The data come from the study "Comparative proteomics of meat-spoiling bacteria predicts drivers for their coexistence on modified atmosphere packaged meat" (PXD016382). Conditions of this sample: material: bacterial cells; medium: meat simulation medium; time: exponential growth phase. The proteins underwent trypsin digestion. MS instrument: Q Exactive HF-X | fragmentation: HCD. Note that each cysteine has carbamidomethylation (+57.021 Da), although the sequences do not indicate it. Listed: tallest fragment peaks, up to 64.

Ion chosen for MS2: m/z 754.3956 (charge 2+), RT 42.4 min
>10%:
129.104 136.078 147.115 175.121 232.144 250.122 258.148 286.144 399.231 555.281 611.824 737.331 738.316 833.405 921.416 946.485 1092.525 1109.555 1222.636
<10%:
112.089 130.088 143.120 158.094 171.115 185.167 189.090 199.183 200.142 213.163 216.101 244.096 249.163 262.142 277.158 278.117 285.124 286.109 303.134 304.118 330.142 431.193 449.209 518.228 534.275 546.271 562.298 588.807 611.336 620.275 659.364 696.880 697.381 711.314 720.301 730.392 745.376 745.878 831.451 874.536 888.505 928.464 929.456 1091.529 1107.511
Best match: DGIIYIGRPTCDK - 99%
Modifications: only the fixed ones
Formula: C65H106N18O21S
Calculated monoisotopic mass: 1506.7501 Da
Matched intensity: 57%
Species: Carnobacterium maltaromaticum
Measured neutral mass: 1506.777 Da
Order not shown by the fragments: G2-I3, G7-R8, P9-C11
Peak assignments: 286.144 = b3, 1109.555 = y9, 946.485 = y8, 833.405 = y7, 611.824 = y10++, 399.231 = b4, 258.148 = a3, 136.078 = Imm-Y, 1222.636 = y10, 129.104 = y1-H2O, 1092.525 = y9-NH3, 555.281 = y9++, 147.115 = y1, 620.275 = y5, 562.298 = b5, 171.115 = int(GI), 929.456 = y8-NH3, 697.381 = y12++ iso1, 143.120 = int(GI-CO), 696.880 = y12++, 130.088 = y1-NH3, 249.163 = int(IY-CO), 888.505 = b8, 546.271 = y9-H2O++, 277.158 = int(IY), 745.878 = precursor-NH3++, 262.142 = y2, 659.364 = y11-H2O++, 112.089 = Imm-R-NH3